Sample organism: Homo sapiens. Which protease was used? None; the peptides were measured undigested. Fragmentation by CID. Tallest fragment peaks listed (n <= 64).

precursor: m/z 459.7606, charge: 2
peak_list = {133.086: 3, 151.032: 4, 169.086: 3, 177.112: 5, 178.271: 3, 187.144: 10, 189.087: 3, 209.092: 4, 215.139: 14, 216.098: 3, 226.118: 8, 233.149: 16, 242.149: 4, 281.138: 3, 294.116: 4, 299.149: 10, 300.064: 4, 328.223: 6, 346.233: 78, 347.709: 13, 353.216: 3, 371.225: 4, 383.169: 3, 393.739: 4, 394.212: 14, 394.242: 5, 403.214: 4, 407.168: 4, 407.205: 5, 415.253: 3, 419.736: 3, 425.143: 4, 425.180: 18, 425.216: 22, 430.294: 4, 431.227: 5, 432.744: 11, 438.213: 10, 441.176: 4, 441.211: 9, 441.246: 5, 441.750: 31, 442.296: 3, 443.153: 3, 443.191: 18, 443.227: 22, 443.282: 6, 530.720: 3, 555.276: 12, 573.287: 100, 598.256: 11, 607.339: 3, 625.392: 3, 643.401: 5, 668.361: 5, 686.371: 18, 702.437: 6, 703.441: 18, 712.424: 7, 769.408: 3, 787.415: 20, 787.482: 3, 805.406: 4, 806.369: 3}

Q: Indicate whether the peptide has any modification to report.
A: No, there is none to report.

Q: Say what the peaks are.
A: b2 at 189.087, y2-H2O at 215.139, y2 at 233.149, y3-H2O at 328.223, y3 at 346.233, internal-SILT at 415.253, b6-H2O at 555.276, b6 at 573.287, y6-H2O at 625.392, y6 at 643.401, b7-H2O at 668.361, b7 at 686.371, y7-H2O at 712.424, b8-H2O at 769.408, b8 at 787.415

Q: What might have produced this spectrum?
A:
  TSSPSILTL (secure, 99%)

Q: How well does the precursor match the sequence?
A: The deviation from the calculated m/z of 459.7608 is -0.3 ppm.

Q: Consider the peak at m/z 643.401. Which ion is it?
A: The signal at m/z 643.401 is annotated y6: the last 6 residues (PSILTL), charge 1+.